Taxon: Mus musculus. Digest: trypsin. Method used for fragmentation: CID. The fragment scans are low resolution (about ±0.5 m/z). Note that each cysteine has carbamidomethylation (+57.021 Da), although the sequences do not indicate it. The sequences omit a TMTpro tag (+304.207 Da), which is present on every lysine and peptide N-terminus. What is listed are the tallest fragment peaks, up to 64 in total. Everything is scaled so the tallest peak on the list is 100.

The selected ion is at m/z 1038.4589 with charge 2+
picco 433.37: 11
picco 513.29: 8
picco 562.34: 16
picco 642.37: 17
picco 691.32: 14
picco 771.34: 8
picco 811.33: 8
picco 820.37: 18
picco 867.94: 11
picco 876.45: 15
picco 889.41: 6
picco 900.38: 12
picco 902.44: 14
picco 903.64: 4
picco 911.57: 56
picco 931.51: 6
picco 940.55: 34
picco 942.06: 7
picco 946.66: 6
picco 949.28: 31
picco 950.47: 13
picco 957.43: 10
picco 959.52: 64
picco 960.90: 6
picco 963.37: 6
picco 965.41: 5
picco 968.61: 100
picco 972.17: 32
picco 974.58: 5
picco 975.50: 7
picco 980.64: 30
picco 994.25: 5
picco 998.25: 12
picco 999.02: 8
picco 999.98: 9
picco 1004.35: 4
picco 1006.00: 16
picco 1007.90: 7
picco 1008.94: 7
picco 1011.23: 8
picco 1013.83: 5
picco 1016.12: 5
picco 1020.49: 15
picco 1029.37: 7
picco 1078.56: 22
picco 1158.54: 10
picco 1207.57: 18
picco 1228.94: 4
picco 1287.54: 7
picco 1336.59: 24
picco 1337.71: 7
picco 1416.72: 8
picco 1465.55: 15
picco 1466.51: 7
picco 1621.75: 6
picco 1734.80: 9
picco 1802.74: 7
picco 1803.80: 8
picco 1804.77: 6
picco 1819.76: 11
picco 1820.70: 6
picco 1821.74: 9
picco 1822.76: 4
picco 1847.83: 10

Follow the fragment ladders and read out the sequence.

The 2+ precursor ion, m/z 1038.4589, has neutral mass 2074.903 Da.

b series from the N-terminal end, starting value H+ (1.007):
b1 433.37: +432.36 = Q with the terminal +304.21
b2 562.34: +128.97 = E
b3 691.32: +128.98 = E
b4 820.37: +129.05 = E
b5 949.28: +128.91 = E
b6 1078.56: +129.28 = E
b7 1207.57: +129.01 = E
b8 1336.59: +129.02 = E
b9 1465.55: +128.96 = E
b10 1621.75: +156.20 = R
b11 1734.80: +113.05 = L/I
From the end of the b ladder to the whole peptide (MH+, less water): 323.10 = a gap (could be C(+57.02) + Y, or H + W, in either order)

So far the sequence reads QEEEEEEEERL<323.10>, with masses in place of the unread parts. Each L may be isoleucine.

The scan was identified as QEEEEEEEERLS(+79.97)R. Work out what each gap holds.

- S(+79.97)R: calculated 323.099, observed 323.10
The whole peptide comes to 2074.902 Da, against 2074.903 measured.

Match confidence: secure, 99%
Annotation: 998.25 -> y7, 433.37 -> b1, 562.34 -> b2, 691.32 -> b3, 820.37 -> b4, 949.28 -> b5, 1078.56 -> b6, 1207.57 -> b7, 1336.59 -> b8, 1465.55 -> b9, 1621.75 -> b10, 811.33 -> b10++, 1734.80 -> b11, 867.94 -> b11++, 513.29 -> y4-H3PO4, 642.37 -> y5-H3PO4, 771.34 -> y6-H3PO4, 900.38 -> y7-H3PO4, 1158.54 -> y9-H3PO4, 1287.54 -> y10-H3PO4, 1416.72 -> y11-H3PO4, 931.51 -> b5-H2O, 902.44 -> b12-H3PO4++, 950.47 -> b5 M+1, 1337.71 -> b8 M+1, 1466.51 -> b9 M+1